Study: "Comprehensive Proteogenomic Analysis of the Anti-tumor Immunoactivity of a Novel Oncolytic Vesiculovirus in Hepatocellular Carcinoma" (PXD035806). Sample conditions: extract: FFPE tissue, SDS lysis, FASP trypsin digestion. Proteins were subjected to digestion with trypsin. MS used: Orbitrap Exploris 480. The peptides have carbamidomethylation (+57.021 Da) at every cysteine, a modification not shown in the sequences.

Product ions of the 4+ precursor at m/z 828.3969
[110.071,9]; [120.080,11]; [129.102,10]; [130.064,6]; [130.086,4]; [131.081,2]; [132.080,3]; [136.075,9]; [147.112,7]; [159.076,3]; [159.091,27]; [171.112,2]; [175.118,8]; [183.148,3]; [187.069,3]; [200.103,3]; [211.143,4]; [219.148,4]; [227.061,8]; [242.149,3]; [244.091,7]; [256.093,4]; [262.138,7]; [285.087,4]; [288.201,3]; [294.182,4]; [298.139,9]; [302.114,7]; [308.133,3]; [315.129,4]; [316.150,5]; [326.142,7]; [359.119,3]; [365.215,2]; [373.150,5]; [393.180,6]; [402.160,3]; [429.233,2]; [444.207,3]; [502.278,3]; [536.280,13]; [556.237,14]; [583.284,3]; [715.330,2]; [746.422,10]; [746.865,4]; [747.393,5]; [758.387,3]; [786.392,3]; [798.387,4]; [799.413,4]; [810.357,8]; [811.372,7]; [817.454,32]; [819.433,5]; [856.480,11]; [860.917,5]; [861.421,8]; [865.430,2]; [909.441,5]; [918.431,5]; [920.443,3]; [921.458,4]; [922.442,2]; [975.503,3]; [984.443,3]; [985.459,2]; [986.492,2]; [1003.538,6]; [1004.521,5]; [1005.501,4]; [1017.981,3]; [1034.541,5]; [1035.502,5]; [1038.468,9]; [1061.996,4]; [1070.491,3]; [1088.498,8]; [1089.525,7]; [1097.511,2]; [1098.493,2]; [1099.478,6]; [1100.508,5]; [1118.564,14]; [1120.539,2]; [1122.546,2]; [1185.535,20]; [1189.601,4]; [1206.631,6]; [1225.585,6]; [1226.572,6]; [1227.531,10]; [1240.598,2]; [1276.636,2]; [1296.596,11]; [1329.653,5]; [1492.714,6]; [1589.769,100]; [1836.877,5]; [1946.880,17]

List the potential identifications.
TSHPLPLAWDASAQDMPPVAHGAQYIYMDK
Assignment confidence: 0.99
Alternatives: nothing close

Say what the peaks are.
imm. H at 110.07, y1-H2O at 129.10, y1-NH3 at 130.09, internal AS-CO at 131.08, imm. Y at 136.08, y1 at 147.11, internal AS at 159.08, imm. W at 159.09, internal VA at 171.11, internal PL-CO at 183.15, internal AQ at 200.10, internal PL at 211.14, internal QD at 244.09, y2 at 262.14, internal PPV at 294.18, internal WD at 302.11, b3-H2O at 308.13, internal AQD at 315.13, b3 at 326.14, internal PPVA at 365.22, internal AWD at 373.15, y3 at 393.18, internal SAQD at 402.16, b9^2+ at 502.28, b5 at 536.28, y4 at 556.24, internal PLAWD at 583.28, b7 at 746.42, y13^2+ at 746.87, y14-H2O^2+ at 786.39, b8 at 817.45, y15^2+ at 860.92, y15^2+ isotope at 861.42, y16^2+ at 918.43, b9 at 1003.54, y18^2+ at 1017.98, y29^3+ at 1070.49, y9 at 1088.50, b10 at 1118.56, b11 at 1189.60, y10 at 1225.59, b12 at 1276.64, y11 at 1296.60, b13-H2O at 1329.65, y13 at 1492.71, y14 at 1589.77, y17-NH3 at 1946.88

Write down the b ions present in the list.
b3, b5, b7, b8, b9, b10, b11 and b12.

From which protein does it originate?
Z-DNA-binding protein 1 (Zbp1, Q9QY24), residues 213 to 242.

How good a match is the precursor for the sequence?
-0.1 ppm, based on a calculated m/z of 828.3970.

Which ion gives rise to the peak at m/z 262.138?
The peak at m/z 262.138 is the ion y2, which here means the last 2 residues (DK), charge 1+.